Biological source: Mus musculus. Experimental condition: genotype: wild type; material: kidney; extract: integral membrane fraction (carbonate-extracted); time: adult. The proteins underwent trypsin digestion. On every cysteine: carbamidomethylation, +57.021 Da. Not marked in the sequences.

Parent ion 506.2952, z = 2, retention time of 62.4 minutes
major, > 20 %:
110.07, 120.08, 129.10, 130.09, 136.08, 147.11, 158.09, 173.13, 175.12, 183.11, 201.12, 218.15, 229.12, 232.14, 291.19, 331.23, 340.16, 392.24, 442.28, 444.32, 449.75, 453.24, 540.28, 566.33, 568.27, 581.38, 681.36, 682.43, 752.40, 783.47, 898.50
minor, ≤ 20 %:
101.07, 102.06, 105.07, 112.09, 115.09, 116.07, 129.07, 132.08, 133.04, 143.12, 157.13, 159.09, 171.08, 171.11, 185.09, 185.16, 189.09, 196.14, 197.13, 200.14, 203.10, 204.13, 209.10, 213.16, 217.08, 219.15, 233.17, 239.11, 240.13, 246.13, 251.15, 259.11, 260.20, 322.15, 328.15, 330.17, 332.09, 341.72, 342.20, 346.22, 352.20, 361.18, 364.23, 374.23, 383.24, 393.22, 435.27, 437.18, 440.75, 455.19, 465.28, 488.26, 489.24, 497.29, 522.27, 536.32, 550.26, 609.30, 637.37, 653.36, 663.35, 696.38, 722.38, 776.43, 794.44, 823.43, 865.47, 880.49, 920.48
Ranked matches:
1. LDTTHLLAK | high, 99%
Mods: none
Theoretical neutral mass: 1010.5760 Da
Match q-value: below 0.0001
Peak identities:
| m/z | ion |
|---|---|
| 110.07 | immonium H |
| 129.10 | y1-H2O |
| 130.09 | y1-NH3 |
| 147.11 | y1 |
| 185.09 | internal TT-H2O |
| 189.09 | internal DT-CO |
| 200.14 | y2-H2O |
| 201.12 | a2 |
| 203.10 | internal TT |
| 217.08 | internal DT |
| 218.15 | y2 |
| 219.15 | y2 M+1 |
| 229.12 | b2 |
| 239.11 | internal TH |
| 251.15 | internal HL |
| 291.19 | y5²⁺ |
| 322.15 | internal TTH-H2O |
| 330.17 | b3 |
| 331.23 | y3 |
| 340.16 | internal TTH |
| 341.72 | y6²⁺ |
| 352.20 | internal THL |
| 364.23 | internal HLL |
| 383.24 | y7-H2O²⁺ |
| 392.24 | y7²⁺ |
| 435.27 | internal HLLA |
| 440.75 | y8-H2O²⁺ |
| 444.32 | y4 |
| 449.75 | y8²⁺ |
| 453.24 | internal TTHL |
| 455.19 | internal DTTH |
| 465.28 | internal THLL |
| 497.29 | precursor-H2O²⁺ |
| 540.28 | a5 |
| 550.26 | b5-H2O |
| 568.27 | b5 |
| 581.38 | y5 |
| 653.36 | a6 |
| 663.35 | b6-H2O |
| 681.36 | b6 |
| 682.43 | y6 |
| 776.43 | b7-H2O |
| 783.47 | y7 |
| 794.44 | b7 |
| 865.47 | b8 |
| 880.49 | y8-H2O |
| 898.50 | y8 |